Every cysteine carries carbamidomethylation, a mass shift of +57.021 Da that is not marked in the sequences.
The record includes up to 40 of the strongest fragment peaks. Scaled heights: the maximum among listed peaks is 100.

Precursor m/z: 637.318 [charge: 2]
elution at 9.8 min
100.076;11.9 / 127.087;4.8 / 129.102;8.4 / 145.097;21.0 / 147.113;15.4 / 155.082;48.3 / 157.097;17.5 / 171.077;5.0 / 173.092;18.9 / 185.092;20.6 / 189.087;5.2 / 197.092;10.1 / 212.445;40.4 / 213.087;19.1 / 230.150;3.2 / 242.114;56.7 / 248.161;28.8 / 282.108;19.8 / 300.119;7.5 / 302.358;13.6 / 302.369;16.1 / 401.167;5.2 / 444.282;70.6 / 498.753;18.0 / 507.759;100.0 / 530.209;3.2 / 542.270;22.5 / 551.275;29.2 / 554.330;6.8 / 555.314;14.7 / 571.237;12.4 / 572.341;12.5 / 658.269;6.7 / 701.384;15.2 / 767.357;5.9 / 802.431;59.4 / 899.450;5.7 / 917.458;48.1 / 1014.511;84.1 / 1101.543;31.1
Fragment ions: 147.11 = y1 +K | 248.16 = y2 +T | 444.28 = y4 +PV | 572.34 = y5 +Q | 701.38 = y6 +E | 802.43 = y7 +T | 917.46 = y8 +D | 1014.51 = y9 +P | 507.76 = y9++ | 1101.54 = y10 +S | 551.28 = y10++ | 173.09 = b2 +AT | 129.10 = y1-H2O | 230.15 = y2-H2O | 554.33 = y5-H2O | 555.31 = y5-NH3 | 899.45 = y8-H2O | 498.75 = y9-H2O++ | 542.27 = y10-H2O++ | 155.08 = b2-H2O | 242.11 = b3-H2O | 145.10 = a2 | 157.10 = int. SP-CO | 171.08 = int. TS-H2O | 185.09 = int. SP | 189.09 = int. TS | 213.09 = int. PD | 282.11 = int. SPD-H2O | 300.12 = int. SPD | 401.17 = int. TSPD | 571.24 = int. PDTEQ
Assignment: ATSPDTEQPVTK
P(correct): 99%
Formula: C53H88N14O22
Matched intensity: 88%
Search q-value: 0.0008
Protein: Coiled-coil-containing protein (legC6, Q5ZV52)
Position in protein: 508-519
Observed mass: 1272.621 Da

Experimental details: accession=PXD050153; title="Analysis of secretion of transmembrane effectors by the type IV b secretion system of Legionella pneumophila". The sample was taken from Legionella pneumophila. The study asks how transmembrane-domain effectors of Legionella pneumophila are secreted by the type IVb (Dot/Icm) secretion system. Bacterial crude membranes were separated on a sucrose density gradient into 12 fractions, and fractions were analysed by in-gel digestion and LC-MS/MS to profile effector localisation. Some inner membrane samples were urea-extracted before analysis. Protease: trypsin. The spectra come from Q Exactive, and fragmentation was by HCD.